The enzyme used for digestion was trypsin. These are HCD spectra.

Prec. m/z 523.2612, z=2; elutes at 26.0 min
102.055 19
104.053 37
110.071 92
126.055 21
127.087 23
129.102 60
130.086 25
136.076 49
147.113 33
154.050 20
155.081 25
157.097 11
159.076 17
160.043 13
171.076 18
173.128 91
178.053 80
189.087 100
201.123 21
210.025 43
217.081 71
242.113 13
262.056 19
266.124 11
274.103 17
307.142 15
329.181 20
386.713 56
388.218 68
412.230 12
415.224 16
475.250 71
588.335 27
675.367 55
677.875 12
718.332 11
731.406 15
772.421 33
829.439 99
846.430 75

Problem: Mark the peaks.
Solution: y1 at 147.113; y4 at 388.218; y5 at 475.250; y6 at 588.335; y7 at 675.367; y8 at 772.421; y8++ at 386.713; y9 at 829.439; y9++ at 415.224; b2 at 217.081; b3 at 274.103; y1-H2O at 129.102; y1-NH3 at 130.086; y7-H2O++ at 329.181; a2 at 189.087; int(GP-CO) at 127.087; int(GP) at 155.081; int(SL-CO) at 173.128; int(SL) at 201.123; int(GPS) at 242.113; immonium E at 102.055

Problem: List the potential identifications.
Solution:
1. SEGPSLSPSGK: near certain, 99%

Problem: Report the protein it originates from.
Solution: Uncharacterized protein C17orf100 (C17orf100, A8MU93), residues 48 to 58.

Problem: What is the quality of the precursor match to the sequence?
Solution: A theoretical m/z of 523.2617 puts the error at -0.9 ppm.

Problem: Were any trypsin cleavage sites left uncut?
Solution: Zero.